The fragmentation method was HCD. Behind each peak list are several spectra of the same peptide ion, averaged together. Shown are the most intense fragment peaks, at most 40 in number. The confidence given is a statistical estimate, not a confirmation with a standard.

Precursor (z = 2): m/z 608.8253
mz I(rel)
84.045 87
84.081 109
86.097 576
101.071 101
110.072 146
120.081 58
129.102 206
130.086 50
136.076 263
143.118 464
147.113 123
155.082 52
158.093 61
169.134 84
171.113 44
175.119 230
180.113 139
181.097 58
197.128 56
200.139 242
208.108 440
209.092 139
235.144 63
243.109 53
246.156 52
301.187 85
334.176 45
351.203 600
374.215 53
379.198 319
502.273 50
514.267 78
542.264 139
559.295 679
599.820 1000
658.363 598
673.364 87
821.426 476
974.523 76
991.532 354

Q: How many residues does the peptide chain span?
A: Residues: 11.

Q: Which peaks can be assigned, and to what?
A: immonium Q-NH3 = 84.045, immonium L/I = 86.097, a1 = 101.071, immonium Y = 136.076, int. GL-CO = 143.118, int. PG = 155.082, y1-NH3 = 158.093, int. GL = 171.113, y1 = 175.119, b2-H2O = 208.108, b2-NH3 = 209.092, y2 = 246.156, int. GLY = 334.176, y3 = 374.215, b4-NH3 = 379.198, y4 = 502.273, b5-NH3 = 542.264, parent-H2O++ = 599.820, b6 = 658.363, y7 = 821.426, y9 = 991.532

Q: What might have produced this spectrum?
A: QPGLYVGQQAR 99%